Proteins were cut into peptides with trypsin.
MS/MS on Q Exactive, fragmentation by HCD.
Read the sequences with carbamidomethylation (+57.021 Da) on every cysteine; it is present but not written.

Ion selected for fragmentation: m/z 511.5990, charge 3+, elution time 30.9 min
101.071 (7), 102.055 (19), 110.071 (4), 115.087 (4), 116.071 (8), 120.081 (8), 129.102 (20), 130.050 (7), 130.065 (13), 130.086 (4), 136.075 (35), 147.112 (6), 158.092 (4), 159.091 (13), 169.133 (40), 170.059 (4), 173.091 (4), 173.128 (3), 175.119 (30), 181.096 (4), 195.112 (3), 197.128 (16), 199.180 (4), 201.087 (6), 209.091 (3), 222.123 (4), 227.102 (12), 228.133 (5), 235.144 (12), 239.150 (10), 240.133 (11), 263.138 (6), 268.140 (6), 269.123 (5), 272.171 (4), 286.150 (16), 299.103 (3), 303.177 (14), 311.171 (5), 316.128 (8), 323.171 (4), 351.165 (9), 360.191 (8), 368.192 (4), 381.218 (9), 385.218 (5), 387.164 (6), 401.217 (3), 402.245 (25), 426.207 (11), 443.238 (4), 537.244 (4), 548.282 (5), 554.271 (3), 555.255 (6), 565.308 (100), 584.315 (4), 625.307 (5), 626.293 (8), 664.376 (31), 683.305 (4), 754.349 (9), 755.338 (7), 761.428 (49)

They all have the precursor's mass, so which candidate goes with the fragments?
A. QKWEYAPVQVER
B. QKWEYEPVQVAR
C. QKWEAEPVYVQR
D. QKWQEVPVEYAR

C; QKWEAEPVYVQR. Matched b and y ions by option: 3 for A, 3 for B, 9 for C and 4 for D.

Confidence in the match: 0.99
Peak assignments:
175.119: y1
303.177: y2
402.245: y3
565.308: y4
664.376: y5
761.428: y6
381.218: y6^2
443.238: b3
222.123: b3^2
158.092: y1-NH3
286.150: y2-NH3
385.218: y3-NH3
548.282: y4-NH3
239.150: b2-H2O
240.133: b2-NH3
120.081: b2-H2O^2
554.271: b4-H2O
555.255: b4-NH3
625.307: b5-H2O
626.293: b5-NH3
754.349: b6-H2O
755.338: b6-NH3
101.071: a1
169.133: int. PV-CO
173.091: int. EA-CO
197.128: int. PV
201.087: int. EA
209.091: int. EP-H2O
227.102: int. EP
228.133: int. VQ
235.144: int. VY-CO
263.138: int. VY
316.128: int. WE
360.191: int. PVY
387.164: int. WEA
102.055: imm. E
136.075: imm. Y
159.091: imm. W